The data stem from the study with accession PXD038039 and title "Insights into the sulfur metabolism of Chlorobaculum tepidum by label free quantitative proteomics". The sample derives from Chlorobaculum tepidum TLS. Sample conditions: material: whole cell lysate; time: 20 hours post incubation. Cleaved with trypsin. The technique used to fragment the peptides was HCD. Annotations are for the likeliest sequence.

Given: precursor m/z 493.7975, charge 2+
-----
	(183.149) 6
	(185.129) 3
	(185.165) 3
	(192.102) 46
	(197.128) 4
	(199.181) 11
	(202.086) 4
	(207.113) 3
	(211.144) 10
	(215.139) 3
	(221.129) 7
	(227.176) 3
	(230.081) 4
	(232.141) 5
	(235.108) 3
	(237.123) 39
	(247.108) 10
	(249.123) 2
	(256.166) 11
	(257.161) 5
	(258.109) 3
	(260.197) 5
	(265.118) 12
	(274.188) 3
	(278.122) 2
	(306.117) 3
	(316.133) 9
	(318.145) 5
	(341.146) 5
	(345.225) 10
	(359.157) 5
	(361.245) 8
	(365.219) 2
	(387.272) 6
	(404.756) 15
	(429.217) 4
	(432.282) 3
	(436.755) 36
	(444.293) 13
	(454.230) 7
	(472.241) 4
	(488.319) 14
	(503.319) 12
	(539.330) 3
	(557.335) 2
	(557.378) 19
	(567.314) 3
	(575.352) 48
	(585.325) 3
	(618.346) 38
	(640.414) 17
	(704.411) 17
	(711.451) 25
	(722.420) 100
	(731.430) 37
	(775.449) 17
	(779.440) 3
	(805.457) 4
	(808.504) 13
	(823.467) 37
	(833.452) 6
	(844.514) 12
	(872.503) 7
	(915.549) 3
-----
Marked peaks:
y2: 260.197
y3: 361.245
y4: 432.282
y5: 503.319
y6: 618.346
y7: 731.430
y8: 844.514
y9: 915.549
b3: 256.166
Proposed peptide: AALLDAATLK (confidence 0.99)
Modified residues: none; Monoisotopic mass: 985.5808 Da; Precursor error: -0.4 ppm; Explained intensity: 17%; Backbone bonds with an ion: 8 of 9; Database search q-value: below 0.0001; Stretches of unproven order: L9-K10
Likely co-fragmented peptide: IPAM(ox)LVIGR [z=2] - b2 211.144, y2 232.141, y3 345.225, b4 429.217, y4 444.293, y5 557.378, y6 704.411, y7 775.449, y8 872.503